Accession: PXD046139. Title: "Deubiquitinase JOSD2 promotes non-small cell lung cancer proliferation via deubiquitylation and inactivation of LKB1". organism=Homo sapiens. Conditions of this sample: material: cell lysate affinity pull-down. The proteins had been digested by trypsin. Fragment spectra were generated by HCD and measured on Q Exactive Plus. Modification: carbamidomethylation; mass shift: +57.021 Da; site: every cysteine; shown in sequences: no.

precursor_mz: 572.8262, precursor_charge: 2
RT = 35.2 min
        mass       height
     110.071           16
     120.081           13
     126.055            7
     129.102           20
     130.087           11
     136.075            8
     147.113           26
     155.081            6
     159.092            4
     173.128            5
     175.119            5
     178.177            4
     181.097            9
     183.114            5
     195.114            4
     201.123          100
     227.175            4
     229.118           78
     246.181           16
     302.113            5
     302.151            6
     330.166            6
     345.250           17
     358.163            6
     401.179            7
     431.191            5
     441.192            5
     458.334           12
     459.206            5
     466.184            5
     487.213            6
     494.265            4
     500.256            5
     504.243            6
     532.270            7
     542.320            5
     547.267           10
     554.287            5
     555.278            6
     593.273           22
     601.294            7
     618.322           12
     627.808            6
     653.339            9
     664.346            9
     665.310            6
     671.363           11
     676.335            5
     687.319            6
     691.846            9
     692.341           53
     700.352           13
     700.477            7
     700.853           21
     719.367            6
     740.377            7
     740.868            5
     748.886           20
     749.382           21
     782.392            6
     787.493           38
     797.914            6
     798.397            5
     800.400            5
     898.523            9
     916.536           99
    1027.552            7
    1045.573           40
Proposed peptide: VEESELLVVK - confident
Modified residues: none
Formula: C51H89N11O18
Calculated mass: 1143.6387 Da
Intensity explained: 53%
Cleavages seen: 7 of 9
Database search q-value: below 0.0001
Protein match: Obscurin-like protein 1 (OBSL1, O75147)
Protein positions: 756-765
Precursor neutral mass: 1143.638 Da
Peaks accounted for:
147.113 → y1
246.181 → y2
345.250 → y3
458.334 → y4
787.493 → y7
916.536 → y8
1045.573 → y9
229.118 → b2
358.163 → b3
687.319 → b6
800.400 → b7
129.102 → y1-H2O
130.087 → y1-NH3
898.523 → y8-H2O
782.392 → b7-H2O
201.123 → a2
330.166 → a3
227.175 → internal LL
459.206 → internal ESEL